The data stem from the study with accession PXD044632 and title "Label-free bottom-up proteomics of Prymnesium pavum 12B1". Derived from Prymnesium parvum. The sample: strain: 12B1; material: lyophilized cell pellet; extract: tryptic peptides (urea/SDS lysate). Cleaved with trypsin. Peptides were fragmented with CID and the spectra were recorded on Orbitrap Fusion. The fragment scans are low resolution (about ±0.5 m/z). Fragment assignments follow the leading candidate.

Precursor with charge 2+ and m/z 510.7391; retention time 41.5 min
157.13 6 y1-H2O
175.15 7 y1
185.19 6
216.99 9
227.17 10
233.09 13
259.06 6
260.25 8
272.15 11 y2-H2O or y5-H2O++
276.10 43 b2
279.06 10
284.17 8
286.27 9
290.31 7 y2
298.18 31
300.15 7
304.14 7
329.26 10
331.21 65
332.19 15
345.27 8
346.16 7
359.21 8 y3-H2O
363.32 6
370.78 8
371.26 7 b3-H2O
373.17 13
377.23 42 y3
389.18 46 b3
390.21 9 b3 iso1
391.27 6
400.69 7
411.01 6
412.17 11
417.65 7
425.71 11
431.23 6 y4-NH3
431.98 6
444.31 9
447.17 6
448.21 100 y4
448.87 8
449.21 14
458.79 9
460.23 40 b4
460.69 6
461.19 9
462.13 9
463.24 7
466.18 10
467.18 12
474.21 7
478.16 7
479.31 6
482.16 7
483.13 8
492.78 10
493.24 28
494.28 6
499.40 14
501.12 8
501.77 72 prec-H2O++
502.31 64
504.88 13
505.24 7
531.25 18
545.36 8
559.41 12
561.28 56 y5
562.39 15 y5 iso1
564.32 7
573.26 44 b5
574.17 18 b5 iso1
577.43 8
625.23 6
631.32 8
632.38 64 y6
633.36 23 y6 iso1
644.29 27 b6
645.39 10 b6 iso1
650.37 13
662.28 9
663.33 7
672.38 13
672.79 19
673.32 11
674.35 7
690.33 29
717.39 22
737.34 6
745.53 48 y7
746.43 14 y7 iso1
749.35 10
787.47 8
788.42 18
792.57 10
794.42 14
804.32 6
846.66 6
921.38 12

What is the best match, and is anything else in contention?
DC(cam)IAIASDR
Assignment confidence: 0.99

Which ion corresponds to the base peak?
The signal at m/z 448.21 corresponds to y4, namely the last 4 residues (ASDR), charge 1+.